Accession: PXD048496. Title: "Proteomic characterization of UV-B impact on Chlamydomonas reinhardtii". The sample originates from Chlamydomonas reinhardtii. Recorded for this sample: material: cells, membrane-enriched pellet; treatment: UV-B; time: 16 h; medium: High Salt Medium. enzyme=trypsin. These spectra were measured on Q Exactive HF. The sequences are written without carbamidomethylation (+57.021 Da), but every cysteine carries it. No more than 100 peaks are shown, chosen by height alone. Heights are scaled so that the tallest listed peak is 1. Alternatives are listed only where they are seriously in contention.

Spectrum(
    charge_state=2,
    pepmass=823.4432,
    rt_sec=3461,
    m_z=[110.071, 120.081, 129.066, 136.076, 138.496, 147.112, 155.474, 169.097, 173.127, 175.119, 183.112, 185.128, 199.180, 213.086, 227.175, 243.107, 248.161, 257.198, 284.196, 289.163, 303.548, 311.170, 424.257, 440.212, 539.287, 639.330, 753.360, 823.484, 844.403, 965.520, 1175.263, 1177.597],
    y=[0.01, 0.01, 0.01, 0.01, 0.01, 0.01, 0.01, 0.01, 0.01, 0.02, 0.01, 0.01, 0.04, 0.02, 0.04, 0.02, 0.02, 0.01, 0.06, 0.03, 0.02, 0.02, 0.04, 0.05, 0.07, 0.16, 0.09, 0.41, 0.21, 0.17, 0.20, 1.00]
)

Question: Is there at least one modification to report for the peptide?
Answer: No, none.

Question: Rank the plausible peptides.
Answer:
1. ILGANPDINVYDITK (confidence 0.99)

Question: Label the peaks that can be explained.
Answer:
129.066 → int. GA
136.076 → Y immonium
147.112 → y1
199.180 → a2
213.086 → int. PD
227.175 → b2
243.107 → int. GAN
248.161 → y2
284.196 → b3
440.212 → int. NPDI
639.330 → y5
965.520 → y8
1177.597 → y10

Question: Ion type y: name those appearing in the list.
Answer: y1, y2, y5, y8 and y10.